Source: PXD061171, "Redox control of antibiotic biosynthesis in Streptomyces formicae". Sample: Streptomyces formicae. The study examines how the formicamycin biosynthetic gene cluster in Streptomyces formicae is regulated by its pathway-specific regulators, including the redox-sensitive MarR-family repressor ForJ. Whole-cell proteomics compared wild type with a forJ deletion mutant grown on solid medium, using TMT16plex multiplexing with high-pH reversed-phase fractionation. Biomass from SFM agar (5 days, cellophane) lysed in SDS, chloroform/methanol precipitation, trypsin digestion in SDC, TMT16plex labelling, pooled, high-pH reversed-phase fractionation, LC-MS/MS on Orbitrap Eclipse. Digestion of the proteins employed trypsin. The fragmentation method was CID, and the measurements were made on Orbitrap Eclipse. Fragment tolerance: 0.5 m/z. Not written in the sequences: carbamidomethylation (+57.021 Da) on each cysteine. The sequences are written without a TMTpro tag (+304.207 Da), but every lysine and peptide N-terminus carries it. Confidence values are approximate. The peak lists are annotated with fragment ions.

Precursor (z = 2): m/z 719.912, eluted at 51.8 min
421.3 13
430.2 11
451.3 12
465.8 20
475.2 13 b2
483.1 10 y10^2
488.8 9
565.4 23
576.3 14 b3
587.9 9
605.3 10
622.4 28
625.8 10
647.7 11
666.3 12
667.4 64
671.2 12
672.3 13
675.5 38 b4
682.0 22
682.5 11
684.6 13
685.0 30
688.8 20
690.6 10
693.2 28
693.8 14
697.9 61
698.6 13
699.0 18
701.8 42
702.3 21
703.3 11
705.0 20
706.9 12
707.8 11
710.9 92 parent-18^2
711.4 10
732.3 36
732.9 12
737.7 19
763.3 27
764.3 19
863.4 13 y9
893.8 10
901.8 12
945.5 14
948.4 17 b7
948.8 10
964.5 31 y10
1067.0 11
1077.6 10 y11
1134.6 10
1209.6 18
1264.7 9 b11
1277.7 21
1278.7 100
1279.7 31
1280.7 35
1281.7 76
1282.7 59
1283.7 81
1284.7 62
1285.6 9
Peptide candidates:
1. GLTVTTASTAGR - strong, 90%
Molecular formula: C54[13C]7H108N16[15N]2O21
Bond coverage: 6 of 11
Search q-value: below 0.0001
Source protein: Condensation protein (KY5_2493, A0A291Q708)
Organism: Streptomyces formicae
Residues the ladder does not order: T5-A7, S8-G11